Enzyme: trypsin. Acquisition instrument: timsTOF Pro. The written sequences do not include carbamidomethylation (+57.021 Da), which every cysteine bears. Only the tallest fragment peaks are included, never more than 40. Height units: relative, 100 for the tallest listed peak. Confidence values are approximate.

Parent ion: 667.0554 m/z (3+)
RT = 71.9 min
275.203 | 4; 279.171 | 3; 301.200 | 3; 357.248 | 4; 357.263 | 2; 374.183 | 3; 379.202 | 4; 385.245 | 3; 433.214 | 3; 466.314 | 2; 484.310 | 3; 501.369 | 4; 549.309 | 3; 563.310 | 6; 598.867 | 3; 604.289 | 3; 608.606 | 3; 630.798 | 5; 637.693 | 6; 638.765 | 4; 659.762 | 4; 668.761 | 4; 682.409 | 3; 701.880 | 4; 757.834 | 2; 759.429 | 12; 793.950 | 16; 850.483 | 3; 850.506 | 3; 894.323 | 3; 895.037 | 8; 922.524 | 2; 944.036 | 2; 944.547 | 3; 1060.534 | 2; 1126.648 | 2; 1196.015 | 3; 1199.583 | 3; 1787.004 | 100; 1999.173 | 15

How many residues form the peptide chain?
Peptide length = 17 residues.

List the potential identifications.
1. LVSLALEERNPFEIIKK	high, 99%

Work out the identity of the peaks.
1787.004: y15, 793.950: y13++, 563.310: b10++, 701.880: y11++, 275.203: y2, 501.369: y4, 850.483: y14++, 484.310: b5, 1126.648: y9-H2O

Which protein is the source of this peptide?
TIGR03643 family protein (BKM63_12705, A0A1J7BS08), residues 17 to 33.

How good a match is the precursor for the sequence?
-3.5 ppm, based on a calculated m/z of 667.0577.

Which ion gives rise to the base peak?
That peak, m/z 1787.004, is y15: the last 15 residues (SLALEERNPFEIIKK), charge 1+.

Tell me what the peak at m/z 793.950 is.
The ion y13++ accounts for m/z 793.950: the last 13 residues (ALEERNPFEIIKK), charge 2+.